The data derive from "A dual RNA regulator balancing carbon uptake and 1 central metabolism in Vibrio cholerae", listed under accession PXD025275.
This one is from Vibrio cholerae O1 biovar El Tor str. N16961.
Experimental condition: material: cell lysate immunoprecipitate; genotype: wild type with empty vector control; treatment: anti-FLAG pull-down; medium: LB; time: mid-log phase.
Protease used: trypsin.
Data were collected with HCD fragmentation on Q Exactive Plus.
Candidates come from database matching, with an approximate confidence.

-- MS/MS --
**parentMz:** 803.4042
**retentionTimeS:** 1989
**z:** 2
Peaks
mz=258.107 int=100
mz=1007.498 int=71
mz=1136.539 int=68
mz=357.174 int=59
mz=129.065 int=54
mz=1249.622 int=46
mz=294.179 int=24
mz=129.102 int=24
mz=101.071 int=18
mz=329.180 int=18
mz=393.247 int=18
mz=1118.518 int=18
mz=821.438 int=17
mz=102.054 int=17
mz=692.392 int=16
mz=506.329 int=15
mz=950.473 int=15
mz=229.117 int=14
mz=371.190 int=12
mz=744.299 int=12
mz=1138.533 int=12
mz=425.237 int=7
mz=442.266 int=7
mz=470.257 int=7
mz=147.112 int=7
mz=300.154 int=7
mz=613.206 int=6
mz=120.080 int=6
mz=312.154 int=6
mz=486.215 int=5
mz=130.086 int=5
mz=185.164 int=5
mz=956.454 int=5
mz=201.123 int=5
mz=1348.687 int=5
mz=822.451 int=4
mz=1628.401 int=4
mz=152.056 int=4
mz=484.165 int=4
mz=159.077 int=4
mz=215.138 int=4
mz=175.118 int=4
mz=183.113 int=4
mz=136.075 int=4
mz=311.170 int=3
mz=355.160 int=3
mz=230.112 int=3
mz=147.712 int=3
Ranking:
#1 GAEVIEGEEGEIVFK	firm
Modified residues: none | Chemical formula: C71H112N16O26 | Share of listed intensity explained: 85% | Bonds covered: 12 of 14 | Protein match: RfbL protein (VC_0249, H9L4Q1) | Protein's organism: Vibrio cholerae
Ion assignments: 258.107 [b(3)], 1007.498 [y(9)], 1136.539 [y(10)], 357.174 [b(4)], 129.065 [b(2)], 1249.622 [y(11)], 294.179 [y(2)], 129.102 [y(1)-H2O], 101.071 [a(2)], 329.180 [a(4)], 393.247 [y(3)], 1118.518 [y(10)-H2O], 821.438 [y(7)], 102.054 [Imm-E], 692.392 [y(6)], 506.329 [y(4)], 950.473 [y(8)], 229.117 [int. EV], 442.266 [a(5)], 470.257 [b(5)], 147.112 [y(1)], 300.154 [int. AEV], 120.080 [Imm-F], 130.086 [y(1)-NH3], 201.123 [int. EV-CO], 1348.687 [y(12)], 230.112 [a(3)]